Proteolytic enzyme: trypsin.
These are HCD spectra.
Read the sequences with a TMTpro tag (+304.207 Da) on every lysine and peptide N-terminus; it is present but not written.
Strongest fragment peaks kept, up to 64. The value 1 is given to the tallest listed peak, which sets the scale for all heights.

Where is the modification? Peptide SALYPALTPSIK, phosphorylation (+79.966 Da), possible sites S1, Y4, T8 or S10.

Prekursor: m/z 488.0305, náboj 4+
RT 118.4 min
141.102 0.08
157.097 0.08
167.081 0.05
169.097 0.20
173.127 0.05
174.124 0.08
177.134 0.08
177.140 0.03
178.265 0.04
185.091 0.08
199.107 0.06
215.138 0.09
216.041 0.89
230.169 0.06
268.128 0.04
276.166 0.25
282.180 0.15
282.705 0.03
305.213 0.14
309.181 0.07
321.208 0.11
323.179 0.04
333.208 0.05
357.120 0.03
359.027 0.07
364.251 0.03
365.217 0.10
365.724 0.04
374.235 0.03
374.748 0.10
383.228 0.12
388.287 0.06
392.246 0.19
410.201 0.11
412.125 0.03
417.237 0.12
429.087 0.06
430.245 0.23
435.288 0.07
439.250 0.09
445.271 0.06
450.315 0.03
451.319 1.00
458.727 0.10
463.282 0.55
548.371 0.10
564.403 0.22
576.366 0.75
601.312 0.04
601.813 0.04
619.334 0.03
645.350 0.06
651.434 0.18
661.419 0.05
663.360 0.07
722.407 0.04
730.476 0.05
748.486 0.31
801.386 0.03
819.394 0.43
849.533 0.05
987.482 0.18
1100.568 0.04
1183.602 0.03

Localization to Y4 is in line with b1 at 392.246, b2 at 463.282 and b3 at 576.366; localization to S1 is not. Compatible with b4 at 819.394, y5 at 849.533 and b6 at 987.482: Y4. Not compatible: T8. Placement on Y4 fits y3 at 651.434, y4 at 748.486 and b4 at 819.394; placement on S10 does not. The modification lies on Y4, hence SALY(ph)PALTPSIK.

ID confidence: very high
Assignments:
141.102	internal PA-CO
157.097	internal PS-CO
167.081	internal PS-H2O
169.097	internal PA
185.091	internal PS
199.107	internal TP
215.138	internal LT
216.041	Y(ph) immonium
282.180	internal PAL
282.705	y2²⁺
305.213	whole tag
357.120	internal LY(ph)
364.251	a1
374.748	y4²⁺
383.228	internal PALT
392.246	b1
412.125	internal Y(ph)PA
435.288	a2
445.271	b2-H2O
451.319	y1
463.282	b2
548.371	a3
564.403	y2
576.366	b3
651.434	y3
730.476	y4-H2O
748.486	y4
801.386	b4-H2O
819.394	b4
849.533	y5
987.482	b6
1100.568	b7
1183.602	b8-H2O